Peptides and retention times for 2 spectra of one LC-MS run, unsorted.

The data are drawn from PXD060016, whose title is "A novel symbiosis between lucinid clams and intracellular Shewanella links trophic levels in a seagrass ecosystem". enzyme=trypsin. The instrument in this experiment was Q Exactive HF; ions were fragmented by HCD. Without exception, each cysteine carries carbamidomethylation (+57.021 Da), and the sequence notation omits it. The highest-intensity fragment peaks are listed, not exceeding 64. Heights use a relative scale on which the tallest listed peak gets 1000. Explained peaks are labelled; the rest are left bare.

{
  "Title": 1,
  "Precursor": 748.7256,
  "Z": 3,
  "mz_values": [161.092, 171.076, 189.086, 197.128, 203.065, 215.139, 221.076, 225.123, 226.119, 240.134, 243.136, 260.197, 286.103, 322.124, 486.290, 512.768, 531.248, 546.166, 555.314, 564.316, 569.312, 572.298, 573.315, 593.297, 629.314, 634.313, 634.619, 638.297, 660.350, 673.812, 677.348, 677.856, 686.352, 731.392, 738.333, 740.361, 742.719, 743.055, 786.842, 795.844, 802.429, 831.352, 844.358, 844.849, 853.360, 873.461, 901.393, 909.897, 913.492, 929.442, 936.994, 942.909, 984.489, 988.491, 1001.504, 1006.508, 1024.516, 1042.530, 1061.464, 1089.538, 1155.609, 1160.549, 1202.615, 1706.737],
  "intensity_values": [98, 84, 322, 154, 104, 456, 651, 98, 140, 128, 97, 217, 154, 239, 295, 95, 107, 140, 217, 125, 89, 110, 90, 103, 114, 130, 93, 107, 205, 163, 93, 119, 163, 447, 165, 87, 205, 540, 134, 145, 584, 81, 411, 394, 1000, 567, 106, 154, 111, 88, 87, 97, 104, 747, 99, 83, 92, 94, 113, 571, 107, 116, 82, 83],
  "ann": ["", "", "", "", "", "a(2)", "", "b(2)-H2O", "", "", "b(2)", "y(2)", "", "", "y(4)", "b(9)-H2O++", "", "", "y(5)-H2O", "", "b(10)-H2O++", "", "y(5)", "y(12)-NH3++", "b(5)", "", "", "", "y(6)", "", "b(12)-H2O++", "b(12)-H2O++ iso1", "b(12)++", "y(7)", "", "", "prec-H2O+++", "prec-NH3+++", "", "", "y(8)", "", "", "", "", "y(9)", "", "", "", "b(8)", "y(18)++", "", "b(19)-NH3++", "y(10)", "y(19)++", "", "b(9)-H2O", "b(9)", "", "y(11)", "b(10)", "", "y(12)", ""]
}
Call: ELEKEGKDILTN[+0.9840]AAASSPELK
Posterior probability: 99%
RT (min): 63.3

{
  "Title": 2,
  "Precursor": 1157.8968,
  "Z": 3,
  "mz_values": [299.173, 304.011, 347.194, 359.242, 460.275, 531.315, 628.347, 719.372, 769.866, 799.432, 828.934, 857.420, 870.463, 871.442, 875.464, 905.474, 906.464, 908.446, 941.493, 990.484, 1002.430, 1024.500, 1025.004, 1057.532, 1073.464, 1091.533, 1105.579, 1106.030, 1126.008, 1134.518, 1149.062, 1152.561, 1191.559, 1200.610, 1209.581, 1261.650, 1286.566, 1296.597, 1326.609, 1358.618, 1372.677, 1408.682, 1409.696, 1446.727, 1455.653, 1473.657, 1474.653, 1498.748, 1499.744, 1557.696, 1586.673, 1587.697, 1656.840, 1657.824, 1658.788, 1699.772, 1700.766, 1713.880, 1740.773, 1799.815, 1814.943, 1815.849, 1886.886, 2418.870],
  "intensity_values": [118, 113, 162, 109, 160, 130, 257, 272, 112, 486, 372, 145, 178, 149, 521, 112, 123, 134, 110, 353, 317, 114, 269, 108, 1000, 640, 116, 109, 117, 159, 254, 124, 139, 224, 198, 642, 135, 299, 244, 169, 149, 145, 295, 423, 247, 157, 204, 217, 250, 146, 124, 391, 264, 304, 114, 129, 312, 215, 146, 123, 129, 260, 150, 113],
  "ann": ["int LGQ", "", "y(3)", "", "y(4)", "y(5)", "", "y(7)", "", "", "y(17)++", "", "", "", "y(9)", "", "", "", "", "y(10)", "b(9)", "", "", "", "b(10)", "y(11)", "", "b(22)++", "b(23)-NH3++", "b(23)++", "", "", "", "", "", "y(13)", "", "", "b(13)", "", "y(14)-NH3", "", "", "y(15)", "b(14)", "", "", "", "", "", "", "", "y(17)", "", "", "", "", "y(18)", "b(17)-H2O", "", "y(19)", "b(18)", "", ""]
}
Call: TPGHPEYGYAPGVETTTGPLGQGITN[+0.9840]GVGMALAEK
Posterior probability: 99%
RT (min): 96.0